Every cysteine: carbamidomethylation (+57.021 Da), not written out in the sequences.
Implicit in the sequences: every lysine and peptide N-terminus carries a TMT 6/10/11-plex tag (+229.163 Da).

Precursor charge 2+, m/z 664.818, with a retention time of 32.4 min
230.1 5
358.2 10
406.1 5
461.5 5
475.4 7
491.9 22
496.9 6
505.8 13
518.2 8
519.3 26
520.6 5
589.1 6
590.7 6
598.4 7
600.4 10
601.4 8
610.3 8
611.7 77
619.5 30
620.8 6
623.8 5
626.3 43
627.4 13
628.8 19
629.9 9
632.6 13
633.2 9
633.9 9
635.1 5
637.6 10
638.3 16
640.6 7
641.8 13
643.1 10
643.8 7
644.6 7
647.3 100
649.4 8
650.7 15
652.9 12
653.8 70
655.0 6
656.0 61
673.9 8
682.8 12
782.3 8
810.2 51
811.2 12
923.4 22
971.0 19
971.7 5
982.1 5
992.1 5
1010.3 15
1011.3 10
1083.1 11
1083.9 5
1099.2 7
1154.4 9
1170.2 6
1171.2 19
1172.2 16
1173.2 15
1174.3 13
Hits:
1. QCYELCAR - 98%
Theoretical neutral mass: 1327.6216 Da
Bond coverage: 5 of 7
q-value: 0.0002
Protein match: Nucleolar pre-ribosomal-associated protein 1 (URB1, O60287)
Neutral mass: 1327.621 Da
Order taken from the database: Y3-E4, C6-A7
Fragment assignments:
358.2: b1
406.1: y3
518.2: b2
519.3: y4
656.0: prec-18^2
782.3: a4
810.2: b4
923.4: b5
1154.4: b7

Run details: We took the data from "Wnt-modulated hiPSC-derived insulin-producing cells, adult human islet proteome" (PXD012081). The biological material was derived from Homo sapiens. The sample: run type: fraction series; material: hiPSC-derived pancreatic endocrine cells and adult pancreatic islets (mixed in TMT pool); extract: basic pH reversed-phase peptide fraction. Proteins were subjected to digestion with trypsin. Spectra were recorded on Orbitrap Fusion using CID fragmentation. Fragments were measured at unit resolution, so match them within 0.5 m/z.